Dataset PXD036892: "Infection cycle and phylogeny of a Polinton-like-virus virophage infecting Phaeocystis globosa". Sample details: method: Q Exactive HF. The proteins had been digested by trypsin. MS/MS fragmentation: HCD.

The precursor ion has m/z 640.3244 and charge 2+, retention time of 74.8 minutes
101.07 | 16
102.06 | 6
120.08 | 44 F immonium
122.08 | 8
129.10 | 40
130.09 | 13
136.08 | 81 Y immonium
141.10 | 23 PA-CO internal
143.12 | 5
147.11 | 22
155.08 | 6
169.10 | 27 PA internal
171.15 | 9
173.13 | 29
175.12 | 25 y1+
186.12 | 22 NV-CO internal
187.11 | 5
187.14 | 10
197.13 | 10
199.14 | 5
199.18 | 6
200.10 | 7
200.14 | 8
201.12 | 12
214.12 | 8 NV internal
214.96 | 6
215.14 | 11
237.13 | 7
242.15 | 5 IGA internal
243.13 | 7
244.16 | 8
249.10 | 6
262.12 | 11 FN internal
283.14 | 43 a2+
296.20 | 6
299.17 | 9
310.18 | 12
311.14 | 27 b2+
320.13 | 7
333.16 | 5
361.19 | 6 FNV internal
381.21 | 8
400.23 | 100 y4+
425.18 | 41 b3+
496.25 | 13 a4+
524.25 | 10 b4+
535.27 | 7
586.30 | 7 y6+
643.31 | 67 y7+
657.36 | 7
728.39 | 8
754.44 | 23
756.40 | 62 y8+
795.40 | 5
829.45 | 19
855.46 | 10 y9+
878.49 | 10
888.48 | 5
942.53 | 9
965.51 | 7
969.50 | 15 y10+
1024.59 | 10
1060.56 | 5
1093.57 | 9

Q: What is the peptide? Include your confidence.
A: YFNVIGADPAGR
Certainty: very strong, 99%
Not ruled out: none

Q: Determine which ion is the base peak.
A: The ion at m/z 400.23 is y4+, corresponding to the last 4 residues (PAGR), charge 1+.

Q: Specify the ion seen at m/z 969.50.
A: Peak at m/z 969.50, assigned y10+: the last 10 residues (NVIGADPAGR), charge 1+.

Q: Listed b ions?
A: b2, b3 and b4.

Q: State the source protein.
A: NAD(P)-binding domain-containing protein (PANT1444_LOCUS4143, A0A7S0E5F8, Phaeocystis antarctica), residues 267 to 278.